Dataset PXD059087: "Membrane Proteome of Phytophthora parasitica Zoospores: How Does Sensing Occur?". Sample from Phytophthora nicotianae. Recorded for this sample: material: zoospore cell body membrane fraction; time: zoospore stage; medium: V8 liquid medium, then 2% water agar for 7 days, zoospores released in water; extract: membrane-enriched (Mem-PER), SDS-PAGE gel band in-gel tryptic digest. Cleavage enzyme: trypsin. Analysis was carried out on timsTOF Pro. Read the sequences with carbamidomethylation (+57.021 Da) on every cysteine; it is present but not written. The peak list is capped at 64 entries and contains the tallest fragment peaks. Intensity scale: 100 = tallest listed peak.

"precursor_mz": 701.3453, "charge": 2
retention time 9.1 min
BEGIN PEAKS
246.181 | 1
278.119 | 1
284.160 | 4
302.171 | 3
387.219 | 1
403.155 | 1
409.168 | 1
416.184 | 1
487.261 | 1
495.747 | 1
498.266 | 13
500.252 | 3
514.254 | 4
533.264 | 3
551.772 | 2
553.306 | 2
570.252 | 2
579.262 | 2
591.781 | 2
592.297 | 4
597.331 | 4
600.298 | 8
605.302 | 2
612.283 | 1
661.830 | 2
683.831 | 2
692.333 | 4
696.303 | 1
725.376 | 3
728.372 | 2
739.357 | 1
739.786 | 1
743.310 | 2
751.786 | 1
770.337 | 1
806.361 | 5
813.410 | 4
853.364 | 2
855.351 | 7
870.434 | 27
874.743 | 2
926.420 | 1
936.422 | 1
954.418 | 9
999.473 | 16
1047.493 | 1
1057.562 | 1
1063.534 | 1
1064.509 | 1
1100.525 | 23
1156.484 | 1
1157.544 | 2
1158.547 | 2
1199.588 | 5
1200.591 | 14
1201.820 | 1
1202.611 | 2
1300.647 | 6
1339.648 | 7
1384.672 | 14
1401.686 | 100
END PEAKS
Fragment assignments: 246.181 y2; 284.160 b3-H2O; 302.171 b3; 498.266 y4; 514.254 b5-H2O; 591.781 y11-NH3^2; 597.331 y5; 600.298 y11^2; 813.410 y7; 870.434 y8; 999.473 y9; 1100.525 y10; 1199.588 y11; 1300.647 y12; 1401.686 parent
Top candidate: TTVTEGSEVHDVK
ID confidence: 0.99
PTMs: none
Calculated mass: 1400.6783 Da
Precursor error: -1.6 ppm
Explained intensity: 64%
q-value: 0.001
Stretches of unproven order: S7-E8, H10-D11, V12-K13